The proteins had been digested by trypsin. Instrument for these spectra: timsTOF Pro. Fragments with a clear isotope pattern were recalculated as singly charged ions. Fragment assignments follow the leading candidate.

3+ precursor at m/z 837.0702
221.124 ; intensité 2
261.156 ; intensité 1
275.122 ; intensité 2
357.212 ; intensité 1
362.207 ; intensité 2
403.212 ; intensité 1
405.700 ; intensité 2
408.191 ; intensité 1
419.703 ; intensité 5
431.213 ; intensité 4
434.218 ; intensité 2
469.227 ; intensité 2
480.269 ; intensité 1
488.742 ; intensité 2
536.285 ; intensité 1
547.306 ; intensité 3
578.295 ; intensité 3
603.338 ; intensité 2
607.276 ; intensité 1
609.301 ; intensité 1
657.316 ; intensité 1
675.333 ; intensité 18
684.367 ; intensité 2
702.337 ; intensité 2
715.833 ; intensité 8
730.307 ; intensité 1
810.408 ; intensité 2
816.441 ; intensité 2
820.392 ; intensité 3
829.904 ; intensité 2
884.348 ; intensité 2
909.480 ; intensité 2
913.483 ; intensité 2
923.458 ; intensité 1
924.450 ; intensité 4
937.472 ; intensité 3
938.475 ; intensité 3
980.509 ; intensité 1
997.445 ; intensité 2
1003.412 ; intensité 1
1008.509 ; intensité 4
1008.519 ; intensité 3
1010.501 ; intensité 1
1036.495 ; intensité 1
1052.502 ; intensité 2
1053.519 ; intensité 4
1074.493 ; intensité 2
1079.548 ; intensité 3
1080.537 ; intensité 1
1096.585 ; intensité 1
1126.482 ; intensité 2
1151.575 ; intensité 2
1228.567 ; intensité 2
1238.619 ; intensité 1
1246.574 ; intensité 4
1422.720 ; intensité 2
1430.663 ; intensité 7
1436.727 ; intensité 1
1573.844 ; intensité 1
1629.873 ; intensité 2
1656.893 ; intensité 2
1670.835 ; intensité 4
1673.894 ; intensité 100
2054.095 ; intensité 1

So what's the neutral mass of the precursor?
Subtract 1.00728 from the m/z and multiply the result by 3: 2508.189 Da.

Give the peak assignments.
b2 at 275.12; internal PFY at 408.19; b7++ at 419.70; b4 at 431.21; y4 at 434.22; y5 at 547.31; internal PFYVA at 578.30; b6-H2O at 657.32; b6 at 675.33; y6 at 684.37; y13++ at 715.83; b7-H2O at 820.39; b8 at 937.47; b8 isotope at 938.48; a9 at 980.51; b9 at 1008.51; b10 at 1079.55; y20-H2O++ at 1080.54; y11-H2O at 1228.57; y11 at 1246.57; y13 at 1430.66

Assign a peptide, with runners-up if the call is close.
HHGVPFYVAAPSSSC(cam)DLHLETGK [secure, 99%]

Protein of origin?
Methylthioribose-1-phosphate isomerase (Mri1, Q9CQT1), residues 271 to 293.

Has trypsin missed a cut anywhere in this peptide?
No.

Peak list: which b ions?
b2, b4, b6, b7, b8, b9 and b10.